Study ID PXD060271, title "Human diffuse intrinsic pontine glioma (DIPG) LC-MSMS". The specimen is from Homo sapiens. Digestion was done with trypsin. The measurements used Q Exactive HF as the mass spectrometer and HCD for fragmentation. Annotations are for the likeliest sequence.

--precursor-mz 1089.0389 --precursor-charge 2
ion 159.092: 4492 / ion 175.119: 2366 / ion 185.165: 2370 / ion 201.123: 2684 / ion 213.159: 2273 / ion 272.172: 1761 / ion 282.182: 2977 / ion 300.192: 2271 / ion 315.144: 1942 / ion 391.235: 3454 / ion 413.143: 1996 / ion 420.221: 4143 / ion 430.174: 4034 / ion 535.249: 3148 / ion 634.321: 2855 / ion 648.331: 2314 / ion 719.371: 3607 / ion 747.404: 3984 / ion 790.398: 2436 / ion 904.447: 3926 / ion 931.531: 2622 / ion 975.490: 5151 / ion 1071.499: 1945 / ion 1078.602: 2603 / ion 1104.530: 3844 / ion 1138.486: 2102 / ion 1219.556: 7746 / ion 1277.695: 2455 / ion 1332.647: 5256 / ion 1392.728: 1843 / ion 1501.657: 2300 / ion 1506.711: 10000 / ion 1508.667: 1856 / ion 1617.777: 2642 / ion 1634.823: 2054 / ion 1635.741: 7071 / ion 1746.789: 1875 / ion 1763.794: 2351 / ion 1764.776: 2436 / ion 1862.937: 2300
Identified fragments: {"391.235": "y3 +PFK", "634.321": "y5 +NE", "747.404": "y6 +I", "931.531": "y8 +AI", "1078.602": "y9 +F", "1277.695": "y11 +AQ", "1392.728": "y12 +D", "1634.823": "y14 +QN", "1862.937": "y16 +DI", "315.144": "b2 +WQ", "430.174": "b3 +D", "413.143": "b3-NH3", "159.092": "immonium W"}
Potential peptides:
#1 WQDIQNDAQFAIINEPFK - confident, 99%
Formula: C100H145N25O30 | Calculated mass: 2176.0589 Da | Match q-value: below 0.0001 | Protein: Chromodomain-helicase-DNA-binding protein 3 (CHD3, Q12873) | Position in protein: 1760-1777 | Protein's organism: Homo sapiens | Observed mass: 2176.063 Da | Order taken from the database: W1-Q2, Q5-N6, A8-Q9, A11-I12, N14-E15, P16-K18
Apparently also in the isolation window: VISLQEC[Propionamide]LDEANAALDSASR [z=2] - y1 175.119, b2 213.159, b3 300.192, y4 420.221, y5 535.249, y6 648.331, y7 719.371, y9 904.447, y10 975.490, y11 1104.530, y12 1219.556, y13 1332.647, y15 1635.741, y16 1763.794